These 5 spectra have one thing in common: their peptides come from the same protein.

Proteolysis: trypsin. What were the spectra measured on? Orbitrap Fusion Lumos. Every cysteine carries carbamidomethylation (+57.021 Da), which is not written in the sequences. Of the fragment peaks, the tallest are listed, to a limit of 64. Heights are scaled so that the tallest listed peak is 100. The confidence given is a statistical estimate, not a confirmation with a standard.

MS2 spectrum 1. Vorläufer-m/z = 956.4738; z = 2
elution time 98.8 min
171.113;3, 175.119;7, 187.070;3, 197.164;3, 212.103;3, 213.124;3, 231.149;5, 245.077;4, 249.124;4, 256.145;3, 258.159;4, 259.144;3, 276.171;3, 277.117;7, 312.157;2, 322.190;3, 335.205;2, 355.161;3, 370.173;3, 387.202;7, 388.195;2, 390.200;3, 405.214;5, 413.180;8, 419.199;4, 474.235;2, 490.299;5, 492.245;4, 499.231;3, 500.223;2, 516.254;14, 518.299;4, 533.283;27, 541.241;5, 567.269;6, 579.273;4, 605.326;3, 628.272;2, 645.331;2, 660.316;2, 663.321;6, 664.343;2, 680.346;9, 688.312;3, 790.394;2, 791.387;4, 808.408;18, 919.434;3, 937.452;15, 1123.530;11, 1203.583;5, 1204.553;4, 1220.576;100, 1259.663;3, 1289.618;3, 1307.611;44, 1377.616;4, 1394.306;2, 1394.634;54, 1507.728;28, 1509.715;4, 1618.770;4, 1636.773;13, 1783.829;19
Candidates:
1. KFELSSPWEQFPNFR (prob. 0.99)
Fragment ions:
* 175.119 = y1
* 212.103 = internal PN
* 249.124 = internal FE-CO
* 258.159 = b2-H2O
* 259.144 = b2-NH3
* 276.171 = b2
* 277.117 = internal FE
* 322.190 = y2
* 387.202 = b3-H2O
* 390.200 = internal FEL
* 405.214 = b3
* 413.180 = internal PWE
* 419.199 = y3-NH3
* 490.299 = a4
* 516.254 = y4-NH3
* 518.299 = b4
* 533.283 = y4
* 541.241 = internal PWEQ
* 605.326 = b5
* 663.321 = y5-NH3
* 680.346 = y5
* 688.312 = internal PWEQF
* 791.387 = y6-NH3
* 808.408 = y6
* 919.434 = y7-H2O
* 937.452 = y7
* 1123.530 = y8
* 1220.576 = y9
* 1289.618 = y10-H2O
* 1307.611 = y10
* 1377.616 = y11-NH3
* 1394.634 = y11
* 1507.728 = y12
* 1618.770 = y13-H2O
* 1636.773 = y13
* 1783.829 = y14

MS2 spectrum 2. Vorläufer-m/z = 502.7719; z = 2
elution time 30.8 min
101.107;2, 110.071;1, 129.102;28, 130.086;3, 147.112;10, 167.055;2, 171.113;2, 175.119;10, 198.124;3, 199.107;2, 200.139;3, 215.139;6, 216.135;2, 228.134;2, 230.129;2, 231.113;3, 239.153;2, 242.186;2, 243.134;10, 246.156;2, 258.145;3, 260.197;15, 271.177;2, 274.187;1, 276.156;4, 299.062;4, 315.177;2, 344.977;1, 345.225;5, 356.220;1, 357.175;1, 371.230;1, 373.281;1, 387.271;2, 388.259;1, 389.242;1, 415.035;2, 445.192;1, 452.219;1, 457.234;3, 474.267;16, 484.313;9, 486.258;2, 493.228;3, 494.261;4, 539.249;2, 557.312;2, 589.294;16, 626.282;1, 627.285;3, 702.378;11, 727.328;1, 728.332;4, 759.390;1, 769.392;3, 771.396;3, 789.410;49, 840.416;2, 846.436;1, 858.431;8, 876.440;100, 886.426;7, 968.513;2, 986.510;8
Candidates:
1. KSSLDEVAR (prob. 0.99)
Fragment ions:
* 101.107 = a1
* 171.113 = internal VA
* 175.119 = y1
* 198.124 = b2-H2O
* 199.107 = b2-NH3
* 216.135 = b2
* 246.156 = y2
* 345.225 = y3
* 445.192 = internal SLDE
* 474.267 = y4
* 494.261 = parent-NH3²⁺
* 589.294 = y5
* 702.378 = y6
* 759.390 = b7
* 771.396 = y7-H2O
* 789.410 = y7
* 858.431 = y8-H2O
* 876.440 = y8
Probable second peptide in the scan: QFTSSSSMK (2+, m/z 501.73): y1 147.112, y4 452.219, y5 539.249, y6 626.282, y7 727.328

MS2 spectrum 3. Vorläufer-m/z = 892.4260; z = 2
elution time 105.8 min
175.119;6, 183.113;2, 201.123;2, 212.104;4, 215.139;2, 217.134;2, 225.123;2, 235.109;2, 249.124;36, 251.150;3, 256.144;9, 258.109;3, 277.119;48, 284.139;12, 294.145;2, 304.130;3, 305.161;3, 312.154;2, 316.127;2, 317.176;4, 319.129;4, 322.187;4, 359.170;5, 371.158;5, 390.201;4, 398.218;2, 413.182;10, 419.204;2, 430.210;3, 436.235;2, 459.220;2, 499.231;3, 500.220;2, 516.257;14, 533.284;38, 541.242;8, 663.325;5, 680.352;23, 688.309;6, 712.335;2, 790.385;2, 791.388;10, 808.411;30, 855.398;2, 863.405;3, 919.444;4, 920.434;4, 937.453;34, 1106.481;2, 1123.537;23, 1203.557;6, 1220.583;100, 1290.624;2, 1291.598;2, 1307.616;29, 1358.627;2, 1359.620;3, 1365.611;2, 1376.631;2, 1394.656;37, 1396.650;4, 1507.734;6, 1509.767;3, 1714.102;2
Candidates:
1. FELSSPWEQFPNFR (prob. 0.99)
Fragment ions:
* 175.119 = y1
* 183.113 = internal LS-H2O
* 201.123 = internal LS
* 212.104 = internal PN
* 249.124 = a2
* 256.144 = internal PW-CO
* 258.109 = internal EQ
* 277.119 = b2
* 284.139 = internal PW
* 305.161 = y2-NH3
* 316.127 = internal WE
* 322.187 = y2
* 359.170 = internal FPN
* 390.201 = b3
* 413.182 = internal PWE
* 419.204 = y3-NH3
* 436.235 = y3
* 459.220 = b4-H2O
* 516.257 = y4-NH3
* 533.284 = y4
* 541.242 = internal PWEQ
* 663.325 = y5-NH3
* 680.352 = y5
* 688.309 = internal PWEQF
* 791.388 = y6-NH3
* 808.411 = y6
* 919.444 = y7-H2O
* 920.434 = y7-NH3
* 937.453 = y7
* 1123.537 = y8
* 1203.557 = y9-NH3
* 1220.583 = y9
* 1307.616 = y10
* 1376.631 = y11-H2O
* 1394.656 = y11
* 1507.734 = y12

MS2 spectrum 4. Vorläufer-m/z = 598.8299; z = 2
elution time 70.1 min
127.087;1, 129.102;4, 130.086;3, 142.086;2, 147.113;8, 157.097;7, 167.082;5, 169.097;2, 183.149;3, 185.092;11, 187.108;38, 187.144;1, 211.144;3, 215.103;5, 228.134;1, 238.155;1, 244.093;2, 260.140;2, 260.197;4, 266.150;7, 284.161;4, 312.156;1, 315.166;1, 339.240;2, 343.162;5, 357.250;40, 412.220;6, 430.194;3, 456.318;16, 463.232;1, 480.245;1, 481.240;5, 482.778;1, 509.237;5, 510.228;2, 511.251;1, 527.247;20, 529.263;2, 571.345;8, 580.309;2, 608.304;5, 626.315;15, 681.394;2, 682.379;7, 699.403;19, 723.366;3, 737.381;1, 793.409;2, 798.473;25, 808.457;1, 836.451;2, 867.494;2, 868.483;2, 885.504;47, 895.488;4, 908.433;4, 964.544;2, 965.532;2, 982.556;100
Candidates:
1. DVPSVQDVPLK (prob. 0.99)
Fragment ions:
* 129.102 = y1-H2O
* 130.086 = y1-NH3
* 147.113 = y1
* 157.097 = internal PS-CO
* 167.082 = internal PS-H2O
* 183.149 = internal PL-CO
* 185.092 = internal PS
* 187.108 = a2
* 211.144 = internal PL
* 215.103 = b2
* 228.134 = internal VQ
* 244.093 = internal QD
* 260.197 = y2
* 284.161 = a3
* 312.156 = b3
* 315.166 = internal SVQ
* 339.240 = y3-H2O
* 343.162 = internal VQD
* 357.250 = y3
* 412.220 = internal PSVQ
* 430.194 = internal SVQD
* 456.318 = y4
* 480.245 = b5-H2O
* 482.778 = y9-H2O²⁺
* 527.247 = internal PSVQD
* 571.345 = y5
* 608.304 = b6-H2O
* 626.315 = b6
* 681.394 = y6-H2O
* 682.379 = y6-NH3
* 699.403 = y6
* 798.473 = y7
* 867.494 = y8-H2O
* 868.483 = y8-NH3
* 885.504 = y8
* 964.544 = y9-H2O
* 965.532 = y9-NH3
* 982.556 = y9

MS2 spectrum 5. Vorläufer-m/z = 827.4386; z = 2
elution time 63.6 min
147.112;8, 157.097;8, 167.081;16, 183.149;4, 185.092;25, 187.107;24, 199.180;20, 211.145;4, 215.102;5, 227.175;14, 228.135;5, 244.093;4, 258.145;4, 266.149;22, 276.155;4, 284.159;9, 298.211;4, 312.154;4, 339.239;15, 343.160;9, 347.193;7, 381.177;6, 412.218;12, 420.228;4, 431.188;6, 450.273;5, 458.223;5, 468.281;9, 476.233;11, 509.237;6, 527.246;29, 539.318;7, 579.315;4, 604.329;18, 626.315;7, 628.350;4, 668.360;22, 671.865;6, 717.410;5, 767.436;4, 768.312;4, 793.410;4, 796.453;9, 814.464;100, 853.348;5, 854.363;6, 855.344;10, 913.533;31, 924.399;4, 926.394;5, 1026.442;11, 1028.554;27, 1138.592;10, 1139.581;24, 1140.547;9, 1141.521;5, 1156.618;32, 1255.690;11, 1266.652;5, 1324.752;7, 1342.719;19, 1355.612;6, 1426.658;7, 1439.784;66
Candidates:
1. DVPSVQDVPLKEAEK (prob. 0.99)
Fragment ions:
* 147.112 = y1
* 157.097 = internal PS-CO
* 167.081 = internal PS-H2O
* 183.149 = internal PL-CO
* 185.092 = internal PS
* 187.107 = a2
* 211.145 = internal PL
* 215.102 = b2
* 228.135 = internal VQ
* 244.093 = internal QD
* 258.145 = y2-H2O
* 276.155 = y2
* 284.159 = a3
* 312.154 = b3
* 339.239 = internal PLK
* 343.160 = internal VQD
* 347.193 = y3
* 381.177 = b4-H2O
* 412.218 = internal PSVQ
* 458.223 = y4-H2O
* 468.281 = internal PLKE
* 476.233 = y4
* 527.246 = internal PSVQD
* 539.318 = internal PLKEA
* 604.329 = y5
* 626.315 = b6
* 628.350 = y11²⁺
* 668.360 = internal PLKEAE
* 671.865 = y12²⁺
* 717.410 = y6
* 796.453 = y7-H2O
* 814.464 = y7
* 913.533 = y8
* 1028.554 = y9
* 1139.581 = y10-NH3
* 1156.618 = y10
* 1255.690 = y11
* 1342.719 = y12
* 1439.784 = y13

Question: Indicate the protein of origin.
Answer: NADH dehydrogenase [ubiquinone] iron-sulfur protein 3, mitochondrial (g.18776, A0A1B6ERE2, Cuerna arida).

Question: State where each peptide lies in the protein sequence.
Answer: KSSLDEVAR (51-59), KFELSSPWEQFPNFR (236-250), FELSSPWEQFPNFR (237-250), DVPSVQDVPLK (251-261), DVPSVQDVPLKEAEK (251-265).

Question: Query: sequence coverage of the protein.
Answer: 39 out of 266 residues (15%).